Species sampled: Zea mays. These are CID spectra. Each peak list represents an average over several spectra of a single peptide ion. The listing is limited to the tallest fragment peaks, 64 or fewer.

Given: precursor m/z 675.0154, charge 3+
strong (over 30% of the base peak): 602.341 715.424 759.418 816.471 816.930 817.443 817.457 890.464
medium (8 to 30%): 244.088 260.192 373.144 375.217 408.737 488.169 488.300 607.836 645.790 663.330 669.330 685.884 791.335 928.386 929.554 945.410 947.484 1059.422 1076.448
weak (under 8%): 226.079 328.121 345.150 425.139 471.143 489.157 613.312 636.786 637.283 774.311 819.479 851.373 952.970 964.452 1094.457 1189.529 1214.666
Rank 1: ENFDFRPGMITINLDLK
Probability correct: 0.99
Not ruled out: none
Mods: none
Chemical formula: C91H143N23O27S
Share of listed intensity explained: 83%
Order taken from the database: P7-M9, L16-K17
Labelled peaks:
mz,ion
226.08,b_2-H2O
244.09,b_2
260.19,y_2
373.14,b_3-H2O
375.22,y_3
408.74,y_7(2+)
488.17,b_4-H2O
488.30,y_4
489.16,b_4-NH3
602.34,y_5
607.84,y_11(2+)
645.79,b_11-H2O(2+)
669.33,p-NH3(3+)
685.88,y_12(2+)
715.42,y_6
759.42,y_13(2+)
791.34,b_6-H2O
816.47,y_7
816.93,y_14(2+)
817.44,y_14(2+) isotope
890.46,y_15(2+)
929.55,y_8
945.41,b_8-H2O
947.48,y_16(2+)
1076.45,b_9-H2O
1094.46,b_9
1189.53,b_10-H2O
1214.67,y_11